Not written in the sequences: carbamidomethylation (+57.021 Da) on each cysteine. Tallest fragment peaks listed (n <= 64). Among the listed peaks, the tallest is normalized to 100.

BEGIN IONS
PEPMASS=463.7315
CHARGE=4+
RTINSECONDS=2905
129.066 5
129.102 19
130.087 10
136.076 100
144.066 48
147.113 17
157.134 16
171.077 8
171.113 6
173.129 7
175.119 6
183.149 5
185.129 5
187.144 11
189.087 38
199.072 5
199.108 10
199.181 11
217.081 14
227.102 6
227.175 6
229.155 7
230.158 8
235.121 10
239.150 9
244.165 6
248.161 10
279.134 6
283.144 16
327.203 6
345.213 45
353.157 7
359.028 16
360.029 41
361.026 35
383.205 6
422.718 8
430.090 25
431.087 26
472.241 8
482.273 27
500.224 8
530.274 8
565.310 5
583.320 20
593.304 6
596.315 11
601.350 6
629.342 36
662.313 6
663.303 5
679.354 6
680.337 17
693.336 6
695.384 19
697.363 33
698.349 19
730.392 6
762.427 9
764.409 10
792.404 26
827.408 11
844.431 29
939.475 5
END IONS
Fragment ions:
129.102	y1-H2O
130.087	y1-NH3
136.076	imm Y
147.113	y1
171.113	internal PT-CO
189.087	a2
199.072	b2-H2O
199.108	internal PT
217.081	b2
227.102	internal PE
235.121	internal HP
248.161	y2
327.203	y3-H2O
345.213	y3
353.157	internal NTH
383.205	internal RPE
422.718	y7^2+
482.273	y4
500.224	internal FNTH
530.274	internal RPEF
565.310	y5-H2O
583.320	y5
679.354	y6-H2O
680.337	b6-H2O
697.363	y6
698.349	b6
827.408	b7-H2O
844.431	y7
Proposed peptides:
1. DTVRPEFYFNTHPTK 99%
Modified residues: none
Calculated mass: 1850.8951 Da
Precursor mass error: +0.9 ppm
Explained intensity: 51%
Bond coverage: 9 of 14
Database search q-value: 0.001
Measured neutral mass: 1850.897 Da

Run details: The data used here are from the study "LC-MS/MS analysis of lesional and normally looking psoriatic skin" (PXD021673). Source species: Homo sapiens. Recorded for this sample: material: healthy skin; clinical group: healthy volunteer. Peptides were generated by digestion with trypsin. Setup: Q Exactive, HCD.